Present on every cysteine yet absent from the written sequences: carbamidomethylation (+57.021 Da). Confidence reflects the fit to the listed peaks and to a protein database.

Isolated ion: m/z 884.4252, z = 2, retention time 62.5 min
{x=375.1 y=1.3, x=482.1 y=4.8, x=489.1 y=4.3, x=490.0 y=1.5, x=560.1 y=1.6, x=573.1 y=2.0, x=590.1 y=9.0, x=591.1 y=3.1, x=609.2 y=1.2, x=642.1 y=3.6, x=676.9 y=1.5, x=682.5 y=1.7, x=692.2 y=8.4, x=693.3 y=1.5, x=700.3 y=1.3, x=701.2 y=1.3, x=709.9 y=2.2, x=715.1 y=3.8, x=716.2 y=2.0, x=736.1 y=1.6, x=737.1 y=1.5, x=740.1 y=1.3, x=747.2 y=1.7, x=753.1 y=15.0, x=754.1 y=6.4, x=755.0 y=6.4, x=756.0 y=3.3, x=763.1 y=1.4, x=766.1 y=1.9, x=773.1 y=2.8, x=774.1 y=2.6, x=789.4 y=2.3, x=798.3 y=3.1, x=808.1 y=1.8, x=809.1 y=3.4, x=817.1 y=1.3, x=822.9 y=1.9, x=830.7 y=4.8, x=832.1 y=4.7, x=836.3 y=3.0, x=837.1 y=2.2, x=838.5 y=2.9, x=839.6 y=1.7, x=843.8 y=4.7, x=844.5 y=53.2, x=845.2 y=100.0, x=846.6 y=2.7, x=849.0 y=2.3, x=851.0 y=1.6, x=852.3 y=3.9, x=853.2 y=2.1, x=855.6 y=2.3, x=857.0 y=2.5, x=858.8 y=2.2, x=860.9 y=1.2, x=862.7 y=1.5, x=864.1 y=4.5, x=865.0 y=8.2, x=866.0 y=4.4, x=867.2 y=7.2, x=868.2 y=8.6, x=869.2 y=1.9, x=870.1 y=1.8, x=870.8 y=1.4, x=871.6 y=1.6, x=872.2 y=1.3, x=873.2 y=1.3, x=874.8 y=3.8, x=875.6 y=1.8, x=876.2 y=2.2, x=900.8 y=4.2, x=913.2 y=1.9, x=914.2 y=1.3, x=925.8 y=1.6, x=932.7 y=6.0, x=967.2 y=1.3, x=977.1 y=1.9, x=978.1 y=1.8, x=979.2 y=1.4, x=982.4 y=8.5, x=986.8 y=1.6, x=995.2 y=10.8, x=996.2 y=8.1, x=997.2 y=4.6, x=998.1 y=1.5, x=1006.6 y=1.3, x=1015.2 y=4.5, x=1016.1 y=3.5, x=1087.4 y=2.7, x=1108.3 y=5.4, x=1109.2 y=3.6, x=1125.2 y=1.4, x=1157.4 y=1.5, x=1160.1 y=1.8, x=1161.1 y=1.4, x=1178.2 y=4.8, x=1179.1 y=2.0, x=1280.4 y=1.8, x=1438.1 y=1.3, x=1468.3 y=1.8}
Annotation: 489.1 y4, 490.0 y4 isotope, 573.1 y5-NH3, 590.1 y5, 591.1 y5 isotope, 642.1 b7-H2O, 753.1 y6, 754.1 y6 isotope, 773.1 b8, 798.3 y14^2+, 864.1 y7-H2O, 868.2 b9-H2O, 869.2 b9-H2O isotope, 995.2 y8, 996.2 y8 isotope, 1015.2 b10, 1016.1 b10 isotope, 1108.3 y9, 1109.2 y9 isotope, 1178.2 b11, 1179.1 b11 isotope
Best match: TAGADDEILEYTNSLR
P(correct): 0.99
Formula: C74H118N20O30 | Calculated monoisotopic mass: 1766.8323 Da | Bond coverage: 6 of 15 | Residues the ladder does not order: T1-A2, G3-E7, L9-E10, N13-R16

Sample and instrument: Protein cleavage by trypsin. How were the ions fragmented? By CID. Fragment m/z values are accurate only to about 0.5.